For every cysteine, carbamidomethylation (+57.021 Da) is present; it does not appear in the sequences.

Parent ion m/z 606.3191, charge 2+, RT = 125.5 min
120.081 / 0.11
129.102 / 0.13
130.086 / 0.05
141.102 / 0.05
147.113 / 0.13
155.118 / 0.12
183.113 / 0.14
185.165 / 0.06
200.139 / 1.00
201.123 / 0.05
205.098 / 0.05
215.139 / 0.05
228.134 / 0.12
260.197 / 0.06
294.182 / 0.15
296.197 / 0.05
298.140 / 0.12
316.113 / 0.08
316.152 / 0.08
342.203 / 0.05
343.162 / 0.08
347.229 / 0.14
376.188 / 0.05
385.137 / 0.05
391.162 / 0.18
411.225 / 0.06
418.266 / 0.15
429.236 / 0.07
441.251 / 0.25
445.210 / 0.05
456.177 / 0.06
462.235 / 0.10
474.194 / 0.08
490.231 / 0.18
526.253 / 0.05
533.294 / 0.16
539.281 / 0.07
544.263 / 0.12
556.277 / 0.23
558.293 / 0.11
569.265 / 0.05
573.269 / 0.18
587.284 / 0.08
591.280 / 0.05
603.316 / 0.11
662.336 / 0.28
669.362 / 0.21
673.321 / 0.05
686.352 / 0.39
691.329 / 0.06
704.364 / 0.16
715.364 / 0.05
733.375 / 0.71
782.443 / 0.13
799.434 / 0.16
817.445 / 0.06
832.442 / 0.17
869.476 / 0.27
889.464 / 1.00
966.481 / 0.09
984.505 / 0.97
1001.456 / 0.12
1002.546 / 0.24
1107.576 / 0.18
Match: NIDSLLDFFK
Confidence in the match: 0.99
Mods: none | Theoretical neutral mass: 1210.6234 Da | Precursor mass error: +0.2 ppm | Intensity explained: 40% | Bond coverage: 8 of 9 | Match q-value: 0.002 | Source protein: Redox-sensing transcriptional repressor Rex (rex, P60385) | Location: 67-76 | Species: Staphylococcus aureus | Measured neutral mass: 1210.624 Da
Annotation: 147.113 y(1); 294.182 y(2); 441.251 y(3); 556.277 y(4); 669.362 y(5); 782.443 y(6); 869.476 y(7); 984.505 y(8); 228.134 b(2); 343.162 b(3); 129.102 y(1)-18; 130.086 y(1)-17; 526.253 b(5)-17; 200.139 a(2); 298.140 IDS-18 internal; 316.152 IDS internal; 342.203 LLD internal; 376.188 LDF internal; 429.236 IDSL internal; 120.081 imm(F)

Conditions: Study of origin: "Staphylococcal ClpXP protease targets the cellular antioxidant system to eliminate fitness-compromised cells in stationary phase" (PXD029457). The sample originates from Staphylococcus aureus. The digestion used trypsin. Acquired on Orbitrap Fusion Lumos.